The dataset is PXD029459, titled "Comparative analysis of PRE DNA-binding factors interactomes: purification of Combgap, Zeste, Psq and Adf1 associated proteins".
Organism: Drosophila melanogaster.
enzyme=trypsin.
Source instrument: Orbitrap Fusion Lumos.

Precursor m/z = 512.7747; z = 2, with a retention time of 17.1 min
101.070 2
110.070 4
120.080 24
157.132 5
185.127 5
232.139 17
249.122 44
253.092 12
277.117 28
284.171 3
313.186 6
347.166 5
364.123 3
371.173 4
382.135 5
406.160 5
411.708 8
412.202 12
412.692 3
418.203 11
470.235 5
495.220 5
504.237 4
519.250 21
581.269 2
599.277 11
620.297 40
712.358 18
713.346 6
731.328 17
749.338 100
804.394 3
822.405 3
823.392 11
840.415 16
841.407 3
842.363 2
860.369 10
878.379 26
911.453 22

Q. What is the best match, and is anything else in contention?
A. LAQLEGEHK [very strong, 99%]

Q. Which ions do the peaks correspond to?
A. 284.171 [y2], 470.235 [y4], 599.277 [y5], 712.358 [y6], 840.415 [y7], 911.453 [y8], 185.127 [b2], 313.186 [b3], 581.269 [y5-H2O], 822.405 [y7-H2O], 823.392 [y7-NH3], 411.708 [y7-H2O^2], 412.202 [y7-NH3^2], 157.132 [a2], 101.070 [imm. Q], 110.070 [imm. H]

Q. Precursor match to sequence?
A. Referenced to the computed m/z of 512.7747, the error is -0.1 ppm.

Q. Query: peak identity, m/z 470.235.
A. Ion: y4. m/z: 470.235. Corresponds to the last 4 residues (GEHK), charge 1+.

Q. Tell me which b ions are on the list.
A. b2 and b3.

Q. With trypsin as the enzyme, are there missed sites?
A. Zero missed sites.